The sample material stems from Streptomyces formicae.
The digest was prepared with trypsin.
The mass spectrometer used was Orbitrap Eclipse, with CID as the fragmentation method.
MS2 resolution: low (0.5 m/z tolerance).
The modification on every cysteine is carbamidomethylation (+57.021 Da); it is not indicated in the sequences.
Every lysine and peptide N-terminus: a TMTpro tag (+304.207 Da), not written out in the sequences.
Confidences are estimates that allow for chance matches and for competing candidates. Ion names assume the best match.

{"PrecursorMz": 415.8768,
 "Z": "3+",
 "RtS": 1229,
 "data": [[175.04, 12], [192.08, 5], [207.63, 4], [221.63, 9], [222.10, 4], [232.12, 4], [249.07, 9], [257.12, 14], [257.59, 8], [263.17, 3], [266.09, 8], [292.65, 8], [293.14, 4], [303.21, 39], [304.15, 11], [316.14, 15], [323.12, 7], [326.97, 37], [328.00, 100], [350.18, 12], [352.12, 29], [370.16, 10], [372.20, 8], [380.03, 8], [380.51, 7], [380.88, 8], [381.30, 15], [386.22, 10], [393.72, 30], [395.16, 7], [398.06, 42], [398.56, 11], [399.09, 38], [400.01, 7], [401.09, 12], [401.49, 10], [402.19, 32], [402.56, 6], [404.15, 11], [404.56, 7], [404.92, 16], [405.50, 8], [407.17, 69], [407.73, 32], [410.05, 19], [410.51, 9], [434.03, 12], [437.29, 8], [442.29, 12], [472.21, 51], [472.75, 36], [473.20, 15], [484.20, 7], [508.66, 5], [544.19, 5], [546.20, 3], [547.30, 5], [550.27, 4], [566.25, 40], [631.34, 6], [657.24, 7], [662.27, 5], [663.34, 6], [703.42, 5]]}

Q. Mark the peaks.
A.
b6^2: 472.21
y2: 303.21
prec-H2O^3: 410.05
b2^2: 257.12
y1: 175.04
b1: 442.29
b4^2: 350.18
b1^2: 221.63
y4: 547.30
y5: 662.27

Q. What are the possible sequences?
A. HAADEDQR (0.95)

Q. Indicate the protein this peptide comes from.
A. DNA-binding protein (KY5_1413c, A0A291Q3X8), residues 38 to 45.

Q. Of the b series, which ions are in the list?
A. b1, b2, b4 and b6.

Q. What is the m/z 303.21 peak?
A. Ion y2 is the peak at m/z 303.21: the last 2 residues (QR), charge 1+.

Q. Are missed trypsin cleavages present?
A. Zero.